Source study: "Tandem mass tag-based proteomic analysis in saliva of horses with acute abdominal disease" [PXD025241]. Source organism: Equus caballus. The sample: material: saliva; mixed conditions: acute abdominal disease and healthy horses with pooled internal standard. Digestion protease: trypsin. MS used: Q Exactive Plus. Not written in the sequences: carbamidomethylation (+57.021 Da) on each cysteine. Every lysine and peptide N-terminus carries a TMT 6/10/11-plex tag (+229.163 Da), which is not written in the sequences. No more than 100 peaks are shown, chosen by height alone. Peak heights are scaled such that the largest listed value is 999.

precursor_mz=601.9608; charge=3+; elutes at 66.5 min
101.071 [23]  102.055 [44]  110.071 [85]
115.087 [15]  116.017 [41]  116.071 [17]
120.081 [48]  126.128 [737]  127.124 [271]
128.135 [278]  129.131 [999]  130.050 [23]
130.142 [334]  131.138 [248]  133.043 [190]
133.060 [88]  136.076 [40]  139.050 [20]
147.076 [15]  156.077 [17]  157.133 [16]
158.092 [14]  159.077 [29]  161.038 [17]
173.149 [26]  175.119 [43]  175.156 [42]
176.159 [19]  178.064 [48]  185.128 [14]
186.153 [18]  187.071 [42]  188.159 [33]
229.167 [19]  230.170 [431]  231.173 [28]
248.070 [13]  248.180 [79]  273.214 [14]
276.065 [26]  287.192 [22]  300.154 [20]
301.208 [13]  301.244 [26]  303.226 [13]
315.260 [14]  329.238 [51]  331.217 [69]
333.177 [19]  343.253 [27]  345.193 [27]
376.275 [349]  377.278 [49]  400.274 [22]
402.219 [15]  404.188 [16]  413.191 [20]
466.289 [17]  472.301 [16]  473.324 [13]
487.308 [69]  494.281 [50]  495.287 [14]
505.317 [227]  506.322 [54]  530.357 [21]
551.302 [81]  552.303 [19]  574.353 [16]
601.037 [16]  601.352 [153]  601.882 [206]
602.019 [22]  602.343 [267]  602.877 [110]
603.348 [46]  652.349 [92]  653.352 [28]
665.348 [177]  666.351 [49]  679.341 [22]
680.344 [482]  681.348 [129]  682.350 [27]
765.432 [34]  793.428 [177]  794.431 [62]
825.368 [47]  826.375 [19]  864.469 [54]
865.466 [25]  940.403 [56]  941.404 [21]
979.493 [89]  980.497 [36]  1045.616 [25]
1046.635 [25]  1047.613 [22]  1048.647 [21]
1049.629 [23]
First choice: TYGELADCCEK [0.99]
PTMs: only the fixed ones; Chemical formula: C70[13C]8H124N16[15N]2O26S2; Mass error: +1.2 ppm; Intensity explained: 75%; Bond coverage: 10 of 10; From protein: Albumin (ALB, P35747); Position in protein: 107-117; Observed mass: 1802.861 Da; Order taken from the database: none
Matched peaks: 102.055 [immonium E]; 126.128 [tag reporter]; 127.124 [tag reporter]; 128.135 [tag reporter]; 129.131 [tag reporter]; 130.142 [tag reporter]; 131.138 [tag reporter]; 133.043 [immonium C(cam)]; 136.076 [immonium Y]; 157.133 [LA-CO internal]; 159.077 [GE-CO internal]; 185.128 [LA internal]; 187.071 [GE internal]; 230.170 [intact tag]; 231.173 [intact tag M+1]; 248.070 [DC-CO internal]; 276.065 [DC internal]; 300.154 [GEL internal]; 303.226 [a1]; 331.217 [b1]; 333.177 [y3++]; 376.275 [y1]; 377.278 [y1 M+1]; 404.188 [y4-H2O++]; 413.191 [y4++]; 466.289 [a2]; 487.308 [y2-H2O]; 494.281 [b2]; 495.287 [b2 M+1]; 505.317 [y2]; 506.322 [y2 M+1]; 551.302 [b3]; 552.303 [b3 M+1]; 652.349 [a4]; 653.352 [a4 M+1]; 665.348 [y3]; 666.351 [y3 M+1]; 680.344 [b4]; 681.348 [b4 M+1]; 682.350 [b4 M+2]; 765.432 [a5]; 793.428 [b5]; 794.431 [b5 M+1]; 864.469 [b6]; 865.466 [b6 M+1]; 940.403 [y5]; 941.404 [y5 M+1]; 979.493 [b7]; 980.497 [b7 M+1]